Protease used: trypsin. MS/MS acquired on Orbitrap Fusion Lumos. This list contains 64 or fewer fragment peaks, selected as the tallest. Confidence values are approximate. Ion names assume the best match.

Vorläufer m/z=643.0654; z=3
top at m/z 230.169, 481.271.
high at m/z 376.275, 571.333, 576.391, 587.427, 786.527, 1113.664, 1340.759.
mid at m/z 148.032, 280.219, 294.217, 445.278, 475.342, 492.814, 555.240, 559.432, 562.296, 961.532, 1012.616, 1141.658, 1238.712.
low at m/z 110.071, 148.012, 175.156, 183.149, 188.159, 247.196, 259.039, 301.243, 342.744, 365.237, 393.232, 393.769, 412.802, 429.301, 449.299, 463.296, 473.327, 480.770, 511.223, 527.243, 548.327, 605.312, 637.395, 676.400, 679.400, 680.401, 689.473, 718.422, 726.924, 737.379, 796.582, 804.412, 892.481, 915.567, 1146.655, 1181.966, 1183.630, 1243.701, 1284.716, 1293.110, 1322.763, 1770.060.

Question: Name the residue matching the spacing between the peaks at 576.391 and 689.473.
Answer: With a residue mass of 113.084, leucine or isoleucine (L/I) matches the gap of 113.082.

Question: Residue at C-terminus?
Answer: Lysine, i.e. K.

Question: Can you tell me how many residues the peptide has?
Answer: 12 residues.

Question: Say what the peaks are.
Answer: y1 +K(+229.16) 376.28; y2 +V 475.34; y3 +T 576.39; y4 +I 689.47; y5 +P 786.53; y5^2 393.77; y6 +E 915.57; y9 +GSS 1146.66; y10 +P 1243.70; y11 +P 1340.76; b1 +(+229.16)-K(+229.16) 587.43; b1^2 294.22; b2^2 +P 342.74; b5^2 +PGS 463.30; b6 +S 1012.62; b7 +E 1141.66; b7^2 571.33; b8 +P 1238.71; b9^2 +I 676.40; b10^2 +T 726.92; a1 559.43; a7 1113.66; precursor-17^3 637.40; int. PPGSSE 555.24; tag ion 230.17

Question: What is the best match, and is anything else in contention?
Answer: (+229.16)-K(+229.16)PPGSSEPITVK(+229.16) [99%]

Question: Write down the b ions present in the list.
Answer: b1, b2, b5, b6, b7, b8, b9 and b10.